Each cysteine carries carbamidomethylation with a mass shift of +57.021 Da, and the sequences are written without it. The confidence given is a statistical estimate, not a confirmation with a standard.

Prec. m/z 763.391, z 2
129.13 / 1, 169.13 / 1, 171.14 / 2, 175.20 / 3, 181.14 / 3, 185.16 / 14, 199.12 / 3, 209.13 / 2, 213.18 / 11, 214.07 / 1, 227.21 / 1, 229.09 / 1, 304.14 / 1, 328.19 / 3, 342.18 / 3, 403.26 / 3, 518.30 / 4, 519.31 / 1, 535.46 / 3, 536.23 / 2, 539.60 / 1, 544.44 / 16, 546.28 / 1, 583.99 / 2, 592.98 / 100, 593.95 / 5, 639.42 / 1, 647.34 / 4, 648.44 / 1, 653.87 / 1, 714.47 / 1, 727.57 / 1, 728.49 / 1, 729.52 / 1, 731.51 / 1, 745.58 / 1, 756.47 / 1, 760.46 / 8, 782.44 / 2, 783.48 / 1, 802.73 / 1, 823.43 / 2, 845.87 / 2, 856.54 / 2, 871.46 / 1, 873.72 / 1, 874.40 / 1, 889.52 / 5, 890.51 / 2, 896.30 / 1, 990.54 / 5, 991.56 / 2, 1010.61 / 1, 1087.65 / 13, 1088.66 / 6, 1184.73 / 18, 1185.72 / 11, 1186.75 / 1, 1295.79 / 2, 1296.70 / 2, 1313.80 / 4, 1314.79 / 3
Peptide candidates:
  LVEPPTELEDVER - 99%
Modifications: none | Chemical formula: C66H108N16O25 | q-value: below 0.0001 | Protein: Uncharacterized protein (TGME49_253140, S8F7L6) | Taxon: Toxoplasma gondii
Fragment assignments:
175.20	y1
185.16	a2
213.18	b2
342.18	b3
403.26	y3
535.46	y9-H2O^2
544.44	y9^2
583.99	y10-H2O^2
592.98	y10^2
647.34	y5
648.44	y5 iso1
760.46	y6
889.52	y7
890.51	y7 iso1
1087.65	y9
1088.66	y9 iso1
1184.73	y10
1185.72	y10 iso1
1295.79	y11-H2O
1313.80	y11
1314.79	y11 iso1

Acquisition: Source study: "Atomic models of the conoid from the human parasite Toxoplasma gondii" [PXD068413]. The material is from Toxoplasma gondii. The proteins had been digested by trypsin. Source instrument: Orbitrap Eclipse. Fragment masses are of low resolution, good to about 0.5 m/z.